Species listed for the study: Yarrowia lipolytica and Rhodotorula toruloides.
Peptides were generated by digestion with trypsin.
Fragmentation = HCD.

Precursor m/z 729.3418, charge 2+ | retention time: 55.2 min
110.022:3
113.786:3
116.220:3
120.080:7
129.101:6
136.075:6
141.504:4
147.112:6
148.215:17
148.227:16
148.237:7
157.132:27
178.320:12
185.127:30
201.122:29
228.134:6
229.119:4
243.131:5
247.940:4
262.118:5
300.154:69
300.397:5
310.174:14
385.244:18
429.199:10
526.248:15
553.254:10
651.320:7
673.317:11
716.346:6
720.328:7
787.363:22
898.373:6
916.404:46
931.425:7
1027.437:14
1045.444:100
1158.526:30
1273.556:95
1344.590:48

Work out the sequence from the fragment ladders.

Precursor record: m/z 729.3418 | charge 2+ | neutral mass 1456.669 Da.

Series: y; read from: C-terminus; start: water plus a proton (19.018):
y1 147.112: +128.094 = K
y2 310.174: +163.062 = Y
y4 526.248: +216.074 = perhaps D + T, or E + S (order unknown)
y5 673.317: +147.069 = F
y6 787.363: +114.046 = N
y7 916.404: +129.041 = E
y8 1045.444: +129.040 = E
y9 1158.526: +113.082 = L/I
y10 1273.556: +115.030 = D
y11 1344.590: +71.034 = A
MH+ minus the last y ion: 113.09 = L/I

The b ions, taken from the N-terminus, build up from a proton (1.007):
b2 185.127: +184.120 = perhaps A + L/I (order unknown)
b3 300.154: +115.027 = D

That gives LADLEENF[216.074]YK; these steps do not settle the rest. I and L are not distinguished.

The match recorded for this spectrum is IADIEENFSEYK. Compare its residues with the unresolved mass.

- SE: calculated 216.075, observed 216.074
Peptide mass: 1456.672 Da (calculated).

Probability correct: 99%
Explained peaks:
- imm(F), 120.08
- y1-H2O, 129.10
- imm(Y), 136.08
- y1, 147.11
- a2, 157.13
- b2, 185.13
- internal-DI-CO, 201.12
- internal-DI, 229.12
- internal-IE, 243.13
- internal-NF, 262.12
- b3, 300.15
- y2, 310.17
- internal-ADIE, 429.20
- y4, 526.25
- y5, 673.32
- prec-H2O++, 720.33
- y6, 787.36
- y7, 916.40
- y8-H2O, 1027.44
- y8, 1045.44
- y9, 1158.53
- y10, 1273.56
- y11, 1344.59